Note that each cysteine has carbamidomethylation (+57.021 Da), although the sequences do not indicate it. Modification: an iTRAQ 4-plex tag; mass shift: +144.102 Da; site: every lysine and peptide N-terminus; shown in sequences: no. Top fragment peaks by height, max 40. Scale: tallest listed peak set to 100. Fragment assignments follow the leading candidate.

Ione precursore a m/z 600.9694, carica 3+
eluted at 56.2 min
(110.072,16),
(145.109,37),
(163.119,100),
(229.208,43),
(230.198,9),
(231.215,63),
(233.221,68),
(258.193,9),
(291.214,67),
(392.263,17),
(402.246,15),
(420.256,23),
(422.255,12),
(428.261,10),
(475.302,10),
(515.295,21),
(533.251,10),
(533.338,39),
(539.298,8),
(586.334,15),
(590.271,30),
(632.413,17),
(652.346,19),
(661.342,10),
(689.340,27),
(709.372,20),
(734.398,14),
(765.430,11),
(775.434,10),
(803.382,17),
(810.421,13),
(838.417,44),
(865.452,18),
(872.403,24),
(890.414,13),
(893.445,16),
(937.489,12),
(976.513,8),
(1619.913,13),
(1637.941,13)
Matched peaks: y1 +K 291.214, y2 +T 392.263, y3 +M(ox) 539.298, b3 +MQE 533.251, b4 +G 590.271, b5 +V 689.340, b6 +N 803.382, b7 +S 890.414, y3-CH4SO 475.302, y5-CH4SO 734.398, b7-H2O 872.403, a5 661.342, tag ion 145.109
Leading candidate: MQEGVNSLMQM(ox)TK 0.95; or MQEGVNSLM(ox)QMTK 0.05
Too few site-determining ions to place the modification firmly.
Modified residues: oxidation on M11
Chemical formula: C68[13C]6H129N19[15N]2O24S3
Mass error: +2.2 ppm
Matched intensity: 30%
Bonds covered: 8 of 12
Order taken from the database: M1-E3, L8-Q10
Likely interfering peptide: QLEHGEVVTELMK (3+), giving y2 422.255, b3 515.295, b5 709.372, y5 765.430, b6 838.417, b7 937.489

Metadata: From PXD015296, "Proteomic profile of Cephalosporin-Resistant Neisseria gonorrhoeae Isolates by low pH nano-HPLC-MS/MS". The biological material was derived from Neisseria gonorrhoeae. Experimental condition: material: cells; medium: GC agar; time: 20 h growth; extract: whole-cell lysate, tryptic peptides; itraq channels: reference strain ATCC 49226 (114) and three cephalosporin-resistant clinical isolates (115, 116, 117). Digestion: trypsin. The instrument used was Q Exactive.